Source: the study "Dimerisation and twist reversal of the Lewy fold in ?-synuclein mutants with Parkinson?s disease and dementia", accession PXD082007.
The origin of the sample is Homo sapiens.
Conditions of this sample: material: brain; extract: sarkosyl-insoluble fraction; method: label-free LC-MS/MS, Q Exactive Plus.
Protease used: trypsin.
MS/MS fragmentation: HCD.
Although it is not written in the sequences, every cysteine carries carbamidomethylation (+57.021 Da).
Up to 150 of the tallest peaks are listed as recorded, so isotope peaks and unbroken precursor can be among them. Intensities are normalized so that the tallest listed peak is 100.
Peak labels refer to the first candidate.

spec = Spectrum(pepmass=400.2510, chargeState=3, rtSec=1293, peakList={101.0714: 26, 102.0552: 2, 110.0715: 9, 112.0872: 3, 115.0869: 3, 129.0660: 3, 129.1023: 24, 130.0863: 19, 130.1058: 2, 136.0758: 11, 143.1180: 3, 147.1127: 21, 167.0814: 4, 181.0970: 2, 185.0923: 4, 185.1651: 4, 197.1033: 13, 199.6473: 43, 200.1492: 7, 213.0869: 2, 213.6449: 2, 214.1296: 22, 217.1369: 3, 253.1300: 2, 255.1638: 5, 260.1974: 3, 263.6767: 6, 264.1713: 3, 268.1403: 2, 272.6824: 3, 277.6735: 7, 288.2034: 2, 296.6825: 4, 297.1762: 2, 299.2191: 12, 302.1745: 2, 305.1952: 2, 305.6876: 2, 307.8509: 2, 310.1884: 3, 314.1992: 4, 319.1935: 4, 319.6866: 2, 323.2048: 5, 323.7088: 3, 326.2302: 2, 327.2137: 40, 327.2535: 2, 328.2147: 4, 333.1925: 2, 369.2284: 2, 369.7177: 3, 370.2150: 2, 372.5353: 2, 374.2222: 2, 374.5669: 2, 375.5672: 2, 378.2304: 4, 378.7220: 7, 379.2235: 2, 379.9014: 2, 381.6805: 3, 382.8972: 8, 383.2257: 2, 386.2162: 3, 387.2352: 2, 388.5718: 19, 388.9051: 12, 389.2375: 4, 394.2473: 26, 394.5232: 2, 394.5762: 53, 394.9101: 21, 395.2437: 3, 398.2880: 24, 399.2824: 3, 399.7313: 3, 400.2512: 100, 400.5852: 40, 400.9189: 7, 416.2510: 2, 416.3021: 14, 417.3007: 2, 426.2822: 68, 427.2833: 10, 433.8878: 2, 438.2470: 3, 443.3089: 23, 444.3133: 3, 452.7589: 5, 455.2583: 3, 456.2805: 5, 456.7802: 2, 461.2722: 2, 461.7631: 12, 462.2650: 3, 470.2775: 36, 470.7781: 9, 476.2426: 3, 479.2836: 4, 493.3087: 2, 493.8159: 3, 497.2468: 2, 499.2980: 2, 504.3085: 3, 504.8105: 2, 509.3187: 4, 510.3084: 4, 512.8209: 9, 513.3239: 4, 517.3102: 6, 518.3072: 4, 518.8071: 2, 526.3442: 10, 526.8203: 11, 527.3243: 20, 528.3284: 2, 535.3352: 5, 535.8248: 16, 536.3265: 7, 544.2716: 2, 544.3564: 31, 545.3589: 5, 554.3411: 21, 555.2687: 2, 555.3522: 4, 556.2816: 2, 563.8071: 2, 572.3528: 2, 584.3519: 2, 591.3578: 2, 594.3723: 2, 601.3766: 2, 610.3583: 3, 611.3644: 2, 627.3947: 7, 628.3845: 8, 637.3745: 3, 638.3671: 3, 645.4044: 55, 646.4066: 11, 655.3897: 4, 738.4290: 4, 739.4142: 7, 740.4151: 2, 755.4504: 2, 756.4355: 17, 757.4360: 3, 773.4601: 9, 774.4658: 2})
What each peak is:
ion	m/z
y1 +K	147.1127
y2 +L	260.1974
y3 +R	416.3021
y4 +Q	544.3564
y4 2+	272.6824
y5 +T	645.4044
y5 2+	323.2048
y6 +Q	773.4601
y6 2+	387.2352
y8 2+ +LV	493.3087
b2 +GR	214.1296
b3 +L	327.2137
b4 +V	426.2822
b4 2+	213.6449
b5 +Q	554.3411
b5 2+	277.6735
b6 +T	655.3897
b8 2+ +QR	470.2775
b9 2+ +L	526.8203
y1-H2O	129.1023
y1-NH3	130.0863
y3-H2O	398.2880
y4-H2O	526.3442
y4-NH3	527.3243
y4-NH3 2+	264.1713
y5-H2O	627.3947
y5-H2O 2+	314.1992
y6-H2O	755.4504
y6-NH3	756.4355
y6-H2O 2+	378.2304
y6-NH3 2+	378.7220
b2-NH3	197.1033
b3-NH3	310.1884
b6-H2O	637.3745
b6-NH3	638.3671
b6-H2O 2+	319.1935
b6-NH3 2+	319.6866
b7-H2O 2+	383.2257
b8-H2O 2+	461.2722
b8-NH3 2+	461.7631
b9-NH3 2+	518.3072
a3	299.2191
precursor-H2O 3+	394.2473
precursor-NH3 3+	394.5762
precursor 3+	400.2512
internal TQR	386.2162
internal TQRL	499.2980
imm. Q	101.0714
imm. R-NH3	112.0872
y1-H2O isotope	130.1058
y5 2+ isotope	323.7088
b3 isotope	328.2147
y6-NH3 2+ isotope	379.2235
precursor-NH3 3+ isotope	394.9101
precursor-NH3 3+ 2nd isotope	395.2437
precursor 3+ isotope	400.5852
precursor 3+ 2nd isotope	400.9189
b4 isotope	427.2833
b8-NH3 2+ isotope	462.2650
b8 2+ isotope	470.7781
b9-NH3 2+ isotope	518.8071
y4-NH3 isotope	528.3284
y4 isotope	545.3589
y5 isotope	646.4066
y6-NH3 isotope	757.4360
y6 isotope	774.4658
Sequence: GRLVQTQRLK (0.99)
Intensity explained: 71%
Bond coverage: 8 of 9
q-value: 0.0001
Precursor neutral mass: 1197.731 Da
Order taken from the database: G1-R2